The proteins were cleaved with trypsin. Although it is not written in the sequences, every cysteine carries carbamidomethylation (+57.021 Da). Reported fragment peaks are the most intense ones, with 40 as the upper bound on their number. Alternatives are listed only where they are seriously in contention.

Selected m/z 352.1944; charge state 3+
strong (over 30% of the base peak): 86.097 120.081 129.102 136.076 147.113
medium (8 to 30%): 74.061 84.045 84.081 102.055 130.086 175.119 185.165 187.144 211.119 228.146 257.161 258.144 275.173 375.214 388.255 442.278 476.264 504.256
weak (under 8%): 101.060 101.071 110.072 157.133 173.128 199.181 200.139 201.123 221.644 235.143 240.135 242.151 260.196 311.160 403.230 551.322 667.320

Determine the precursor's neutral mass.
Using (m/z − 1.00728) × 3, the mass is 1053.561 Da.

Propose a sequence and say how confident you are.
ARFEYLQK
P(correct): 99%

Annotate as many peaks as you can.
y1 = 147.113; y1^2 = 74.061; y2 = 275.173; y3 = 388.255; y4 = 551.322; b2 = 228.146; b3 = 375.214; b4 = 504.256; b5 = 667.320; y1-18 = 129.102; y1-17 = 130.086; y2-18 = 257.161; y2-17 = 258.144; b2-17 = 211.119; a4 = 476.264; internal-LQ = 242.151; imm. E-18 = 84.045; imm. K-17 = 84.081; imm. L/I = 86.097; imm. Q = 101.071; imm. E = 102.055; imm. F = 120.081; imm. Y = 136.076

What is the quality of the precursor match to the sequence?
Computed m/z 352.1942, giving +0.6 ppm error.

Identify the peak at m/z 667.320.
Peak m/z 667.320 -> b5: the first 5 residues (ARFEY), charge 1+.

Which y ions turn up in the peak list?
y1, y2, y3 and y4.